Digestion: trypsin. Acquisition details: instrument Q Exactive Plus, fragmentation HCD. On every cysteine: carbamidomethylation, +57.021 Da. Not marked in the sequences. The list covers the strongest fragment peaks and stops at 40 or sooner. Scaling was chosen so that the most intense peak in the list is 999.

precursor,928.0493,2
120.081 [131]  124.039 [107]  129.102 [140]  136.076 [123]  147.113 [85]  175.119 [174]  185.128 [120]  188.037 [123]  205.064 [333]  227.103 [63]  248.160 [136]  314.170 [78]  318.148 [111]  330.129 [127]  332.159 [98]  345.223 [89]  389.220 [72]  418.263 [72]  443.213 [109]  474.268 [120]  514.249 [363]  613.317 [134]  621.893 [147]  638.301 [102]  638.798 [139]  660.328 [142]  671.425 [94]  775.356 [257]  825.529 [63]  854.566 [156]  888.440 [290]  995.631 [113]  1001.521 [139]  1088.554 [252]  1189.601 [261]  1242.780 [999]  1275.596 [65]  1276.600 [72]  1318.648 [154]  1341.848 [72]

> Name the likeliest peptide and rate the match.
ALEEAVPYKPILLGITK (high, 99%)

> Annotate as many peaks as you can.
129.102  y1-H2O
136.076  immonium Y
147.113  y1
185.128  b2
248.160  y2
314.170  b3
330.129  int EEA
389.220  int PYK
418.263  y4
443.213  b4
514.249  b5
613.317  b6
621.893  y11++
671.425  y12++
854.566  y8
1001.521  b9
1242.780  y11
1341.848  y12

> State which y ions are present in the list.
y1, y2, y4, y8, y11 and y12.

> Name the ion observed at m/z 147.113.
The signal at m/z 147.113 is annotated y1: the last residue (K), charge 1+.

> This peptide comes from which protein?
DNA-directed RNA polymerase subunit beta'' (rpoC2, P06274), residues 1253 to 1269.